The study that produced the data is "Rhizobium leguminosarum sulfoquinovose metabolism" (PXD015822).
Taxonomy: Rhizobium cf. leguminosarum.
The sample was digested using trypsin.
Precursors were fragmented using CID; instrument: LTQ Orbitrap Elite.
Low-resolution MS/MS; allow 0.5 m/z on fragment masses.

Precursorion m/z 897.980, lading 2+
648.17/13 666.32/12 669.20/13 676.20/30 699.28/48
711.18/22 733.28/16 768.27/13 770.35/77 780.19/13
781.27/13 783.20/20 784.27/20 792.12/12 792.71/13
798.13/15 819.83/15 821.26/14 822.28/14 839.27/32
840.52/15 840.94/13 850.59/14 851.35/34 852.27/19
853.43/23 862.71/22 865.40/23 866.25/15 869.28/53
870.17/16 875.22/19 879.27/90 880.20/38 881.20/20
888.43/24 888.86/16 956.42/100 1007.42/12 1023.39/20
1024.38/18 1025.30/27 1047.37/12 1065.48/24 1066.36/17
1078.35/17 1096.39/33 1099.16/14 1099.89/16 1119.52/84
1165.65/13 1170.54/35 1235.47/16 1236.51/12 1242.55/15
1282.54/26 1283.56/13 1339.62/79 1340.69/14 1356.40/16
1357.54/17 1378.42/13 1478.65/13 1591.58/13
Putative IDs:
1. VGWLGYYWAPTAILGK, probability 99%
Monoisotopic mass: 1793.9505 Da
Cleavages seen: 9 of 15
Peak identities:
  699.28 y7
  770.35 y8
  956.42 y9
  1119.52 y10
  1282.54 y11
  1339.62 y12
  819.83 y14²⁺
  676.20 b6
  839.27 b7
  1025.30 b8
  1096.39 b9
  1478.65 b13
  1591.58 b14
  821.26 b7-H2O
  1007.42 b8-H2O
  1078.35 b9-H2O
  648.17 a6
  888.86 p-H2O²⁺
  1283.56 y11 iso1
  1340.69 y12 iso1